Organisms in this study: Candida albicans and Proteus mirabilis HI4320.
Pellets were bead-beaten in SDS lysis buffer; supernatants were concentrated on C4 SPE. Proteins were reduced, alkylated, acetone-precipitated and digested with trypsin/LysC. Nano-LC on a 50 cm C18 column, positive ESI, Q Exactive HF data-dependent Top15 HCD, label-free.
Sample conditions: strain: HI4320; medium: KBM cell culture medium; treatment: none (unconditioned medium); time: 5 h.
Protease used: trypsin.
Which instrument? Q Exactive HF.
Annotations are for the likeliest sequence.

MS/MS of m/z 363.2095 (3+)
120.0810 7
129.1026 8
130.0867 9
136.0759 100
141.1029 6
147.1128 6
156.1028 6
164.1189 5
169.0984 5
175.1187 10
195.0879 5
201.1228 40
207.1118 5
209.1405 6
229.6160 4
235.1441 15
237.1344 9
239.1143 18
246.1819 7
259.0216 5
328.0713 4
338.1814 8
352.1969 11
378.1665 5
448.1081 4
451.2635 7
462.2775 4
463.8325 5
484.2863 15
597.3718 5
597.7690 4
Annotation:
* 147.1128 = y1 +K
* 246.1819 = y2 +V
* 484.2863 = y4 +TH
* 597.3718 = y5 +I
* 378.1665 = b3 +YVD
* 129.1026 = y1-H2O
* 130.0867 = y1-NH3
* 235.1441 = a2
* 209.1405 = internal-HV-CO
* 237.1344 = internal-HV
* 239.1143 = internal-TH
* 338.1814 = internal-THV
* 352.1969 = internal-ITH
* 451.2635 = internal-ITHV
* 136.0759 = immonium Y
Top candidate: YVDLITHVK (prob. 98%)
PTMs: none; Explained intensity: 65%; Backbone bonds with an ion: 5 of 8; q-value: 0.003; From protein: dTDP-glucose 4,6-dehydratase (rffG, B4F1W1); Position in protein: 286-294; Species: Proteus mirabilis; Neutral mass: 1086.607 Da